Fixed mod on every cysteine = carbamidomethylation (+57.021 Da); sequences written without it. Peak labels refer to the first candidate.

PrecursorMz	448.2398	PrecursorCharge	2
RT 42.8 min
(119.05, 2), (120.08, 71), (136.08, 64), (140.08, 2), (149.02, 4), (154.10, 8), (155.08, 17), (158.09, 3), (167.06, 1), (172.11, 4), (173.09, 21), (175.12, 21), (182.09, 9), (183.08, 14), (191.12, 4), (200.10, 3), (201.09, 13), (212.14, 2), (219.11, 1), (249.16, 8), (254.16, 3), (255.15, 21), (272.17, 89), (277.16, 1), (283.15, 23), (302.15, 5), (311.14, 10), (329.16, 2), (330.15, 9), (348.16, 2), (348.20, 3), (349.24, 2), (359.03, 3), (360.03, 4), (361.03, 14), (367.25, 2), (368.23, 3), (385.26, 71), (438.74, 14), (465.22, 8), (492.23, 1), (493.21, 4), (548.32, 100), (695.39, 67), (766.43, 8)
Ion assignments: y_1 175.12, y_2 272.17, y_3 385.26, y_4 548.32, y_5 695.39, y_5^2 348.20, y_6 766.43, b_2 201.09, b_3 348.16, y_1-NH3 158.09, y_2-H2O 254.16, y_2-NH3 255.15, y_3-H2O 367.25, y_3-NH3 368.23, b_2-H2O 183.08, b_3-H2O 330.15, b_4-H2O 493.21, a_2 173.09, int AF-CO 191.12, int AF 219.11, int YI-CO 249.16, int YI 277.16, int FY-CO 283.15, int FY 311.14, immonium F 120.08, immonium Y 136.08
Top candidate: Q[+0.9840]AFYIPR [firm, 99%]
Modifications: deamidation on Q1 | Chemical formula: C43H62N10O11 | Monoisotopic mass: 894.4600 Da | Bond coverage: 6 of 6 | Protein match: Osteomodulin (OMD, Q99983) | Location: 294-300 | Precursor neutral mass: 894.465 Da

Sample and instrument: This one is from Homo sapiens. Digestion was done with trypsin. Fragmentation mode: HCD.